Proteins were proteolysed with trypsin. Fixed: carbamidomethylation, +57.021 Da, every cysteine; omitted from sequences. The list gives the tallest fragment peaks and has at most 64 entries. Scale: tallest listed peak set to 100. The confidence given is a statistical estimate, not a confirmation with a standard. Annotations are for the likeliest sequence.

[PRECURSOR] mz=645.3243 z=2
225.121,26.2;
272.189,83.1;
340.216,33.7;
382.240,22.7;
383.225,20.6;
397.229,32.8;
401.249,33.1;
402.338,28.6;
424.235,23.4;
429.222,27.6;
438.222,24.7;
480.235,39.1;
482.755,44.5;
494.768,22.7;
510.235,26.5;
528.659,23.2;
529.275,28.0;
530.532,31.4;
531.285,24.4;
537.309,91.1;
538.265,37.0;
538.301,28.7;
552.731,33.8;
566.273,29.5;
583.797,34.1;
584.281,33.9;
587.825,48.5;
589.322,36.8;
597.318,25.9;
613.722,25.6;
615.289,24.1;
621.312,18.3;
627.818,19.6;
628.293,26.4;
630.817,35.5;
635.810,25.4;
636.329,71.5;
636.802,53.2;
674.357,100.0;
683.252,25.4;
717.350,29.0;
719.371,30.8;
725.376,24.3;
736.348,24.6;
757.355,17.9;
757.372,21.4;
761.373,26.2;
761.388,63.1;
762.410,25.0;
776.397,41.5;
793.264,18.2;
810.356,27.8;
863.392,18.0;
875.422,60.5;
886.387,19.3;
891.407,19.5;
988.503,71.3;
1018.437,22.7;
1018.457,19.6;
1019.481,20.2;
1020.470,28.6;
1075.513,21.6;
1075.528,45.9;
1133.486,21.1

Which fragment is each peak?
y5 674.357
y6 761.373
y7 875.422
y7++ 438.222
y8 988.503
y9 1075.528
y9++ 538.265
b9 1018.457
y9-H2O++ 529.275
p-NH3++ 636.802

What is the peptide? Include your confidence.
DVSLNSHHQPR, almost certain

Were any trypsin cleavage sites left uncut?
Missed sites: 0.